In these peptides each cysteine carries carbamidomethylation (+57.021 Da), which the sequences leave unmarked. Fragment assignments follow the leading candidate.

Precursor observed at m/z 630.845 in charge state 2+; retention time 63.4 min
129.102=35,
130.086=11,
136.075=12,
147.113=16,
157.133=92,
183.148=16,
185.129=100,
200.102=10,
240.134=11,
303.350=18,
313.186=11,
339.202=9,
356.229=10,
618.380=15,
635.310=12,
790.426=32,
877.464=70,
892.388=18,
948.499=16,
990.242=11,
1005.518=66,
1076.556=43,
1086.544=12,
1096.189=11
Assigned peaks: y1-H2O = 129.102; y1-NH3 = 130.086; y1 = 147.113; a2 = 157.133; b2 = 185.129; internal AGA = 200.102; b4 = 313.186; y6 = 618.380; y8 = 790.426; y9 = 877.464; y10 = 948.499; y11 = 1005.518; y12 = 1076.556
Candidates: {"ALAGASGDTASLVK": "very strong, 99%"}
Elemental formula: C53H93N15O20 | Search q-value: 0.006 | Observed mass: 1259.675 Da

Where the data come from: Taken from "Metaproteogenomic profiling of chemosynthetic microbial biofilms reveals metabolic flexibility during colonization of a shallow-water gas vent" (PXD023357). Experimental condition: organism: microbial mat metagenome (Epsilon- and Gammaproteobacteria); material: filamentous microbial biofilm; setting: shallow-water marine gas vent, about 3 m depth; extract: total protein, Laemmli buffer and urea, in-gel trypsin digest; method: label-free nanoLC-MS/MS, C18, Q Exactive HF, data-dependent acquisition. Proteins were digested with trypsin.